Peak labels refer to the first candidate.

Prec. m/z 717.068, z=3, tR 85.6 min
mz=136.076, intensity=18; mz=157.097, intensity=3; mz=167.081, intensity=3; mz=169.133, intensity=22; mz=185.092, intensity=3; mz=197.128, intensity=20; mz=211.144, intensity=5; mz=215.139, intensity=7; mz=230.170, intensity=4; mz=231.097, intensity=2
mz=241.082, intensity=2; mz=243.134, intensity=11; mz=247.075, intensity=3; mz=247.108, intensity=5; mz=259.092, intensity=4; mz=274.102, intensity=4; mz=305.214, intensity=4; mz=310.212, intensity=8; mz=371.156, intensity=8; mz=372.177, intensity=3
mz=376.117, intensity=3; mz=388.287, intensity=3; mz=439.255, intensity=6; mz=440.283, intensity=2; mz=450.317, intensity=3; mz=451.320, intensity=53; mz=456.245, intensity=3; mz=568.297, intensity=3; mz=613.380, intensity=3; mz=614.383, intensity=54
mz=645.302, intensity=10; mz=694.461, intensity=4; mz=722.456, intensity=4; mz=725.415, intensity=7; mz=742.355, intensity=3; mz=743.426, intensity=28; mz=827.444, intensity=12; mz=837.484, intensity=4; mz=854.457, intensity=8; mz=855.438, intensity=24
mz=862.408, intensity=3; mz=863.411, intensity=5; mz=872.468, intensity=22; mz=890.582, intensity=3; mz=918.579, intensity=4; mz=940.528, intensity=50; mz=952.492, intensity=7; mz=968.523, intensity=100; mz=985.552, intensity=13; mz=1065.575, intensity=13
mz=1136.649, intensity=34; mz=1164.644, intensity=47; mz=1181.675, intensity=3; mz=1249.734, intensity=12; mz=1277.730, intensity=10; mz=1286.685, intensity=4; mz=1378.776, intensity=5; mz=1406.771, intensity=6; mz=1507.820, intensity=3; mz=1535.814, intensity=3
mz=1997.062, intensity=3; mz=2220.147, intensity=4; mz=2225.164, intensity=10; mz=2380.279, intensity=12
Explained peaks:
- 968.523: b8
- 614.383: y2
- 451.320: y1
- 940.528: a8
- 1164.644: b10
- 1136.649: a10
- 743.426: y3
- 855.438: b7
- 872.468: y4
- 169.133: internal PV-CO
- 197.128: internal PV
- 136.076: imm Y
- 985.552: y5
- 1065.575: b9
- 1249.734: a11
- 827.444: a7
- 243.134: internal EL
- 1277.730: b11
- 645.302: b5
- 854.457: y4-H2O
- 310.212: internal IPV
- 215.139: internal EL-CO
- 725.415: y3-H2O
- 439.255: internal PVLE
- 1406.771: b12
- 211.144: internal PL
- 1378.776: a12
- 305.214: whole tag
- 259.092: internal EE
- 1181.675: y7
- 1507.820: a13
- 1535.814: b13
- 372.177: internal LEE
- 376.117: b3
- 742.355: b6
- 568.297: internal PVLEE
- 247.075: b2
- 241.082: internal EE-H2O
- 231.097: internal EE-CO
Best hit: MDELRPLIPVLEEYK[TMTpro] - 99%
Chemical formula: C92[13C]7H162N20[15N]2O28S | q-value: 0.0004 | Neutral mass: 2148.182 Da | Residues the ladder does not order: M1-D2, L4-R5

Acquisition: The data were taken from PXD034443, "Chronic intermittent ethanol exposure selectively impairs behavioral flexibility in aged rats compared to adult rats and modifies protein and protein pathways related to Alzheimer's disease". Derived from Rattus norvegicus. Sample conditions: material: hippocampus; time: young adult (8 weeks old at start); tmt mix: ethanol gavage and water gavage rats; fraction: 23. Digested with trypsin. Recorded on Q Exactive HF.